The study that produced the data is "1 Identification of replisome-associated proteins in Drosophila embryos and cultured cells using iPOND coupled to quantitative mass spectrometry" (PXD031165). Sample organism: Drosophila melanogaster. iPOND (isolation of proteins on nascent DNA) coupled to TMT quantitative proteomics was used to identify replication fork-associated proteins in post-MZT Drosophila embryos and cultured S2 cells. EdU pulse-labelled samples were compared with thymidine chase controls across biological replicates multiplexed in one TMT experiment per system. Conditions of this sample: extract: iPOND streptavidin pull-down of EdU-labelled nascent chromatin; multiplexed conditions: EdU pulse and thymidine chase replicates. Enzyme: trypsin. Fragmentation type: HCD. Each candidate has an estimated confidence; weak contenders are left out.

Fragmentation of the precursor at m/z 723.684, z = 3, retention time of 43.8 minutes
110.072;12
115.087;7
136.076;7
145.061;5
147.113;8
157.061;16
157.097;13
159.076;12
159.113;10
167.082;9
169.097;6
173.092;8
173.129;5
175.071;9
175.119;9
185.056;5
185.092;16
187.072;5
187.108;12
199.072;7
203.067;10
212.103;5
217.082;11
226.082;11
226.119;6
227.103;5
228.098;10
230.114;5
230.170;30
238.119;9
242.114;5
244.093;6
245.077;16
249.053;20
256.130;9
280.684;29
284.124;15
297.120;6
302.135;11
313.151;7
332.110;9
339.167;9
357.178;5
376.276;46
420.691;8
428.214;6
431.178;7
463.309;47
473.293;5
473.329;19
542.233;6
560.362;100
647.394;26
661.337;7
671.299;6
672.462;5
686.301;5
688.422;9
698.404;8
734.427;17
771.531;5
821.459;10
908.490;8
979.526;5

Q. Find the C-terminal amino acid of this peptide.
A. Lysine (K)

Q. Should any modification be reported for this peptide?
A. Yes; a TMT 6/10/11-plex tag on K21.

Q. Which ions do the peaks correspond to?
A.
y1	376.276
y2	463.309
y3	560.362
y3(2+)	280.684
y4	647.394
y5	734.427
y6	821.459
y7	908.490
y8	979.526
b2	187.108
b3	302.135
b4	431.178
b7	686.301
b2-18	169.097
b3-18	284.124
a2	159.113
internal-SS-18	157.061
internal-PS-28	157.097
internal-SA	159.076
internal-PS-18	167.082
internal-AT	173.092
internal-SS	175.071
internal-SD-18	185.056
internal-PS	185.092
internal-SD	203.067
internal-SAA-18	212.103
internal-DE-28	217.082
internal-EP	227.103
internal-SAA	230.114
internal-PSA-18	238.119
internal-DE	245.077
internal-PSA	256.130
internal-SDE	332.110
internal-PSAT	357.178
internal-PSATA	428.214
whole tag	230.170

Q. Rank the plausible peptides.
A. VSDEPSATASSSAASSSSPSK(+229.16) (near certain)

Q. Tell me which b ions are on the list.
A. b2, b3, b4 and b7.

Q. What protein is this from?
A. Protein lava lamp (lva, Q8MSS1), residues 2638 to 2658.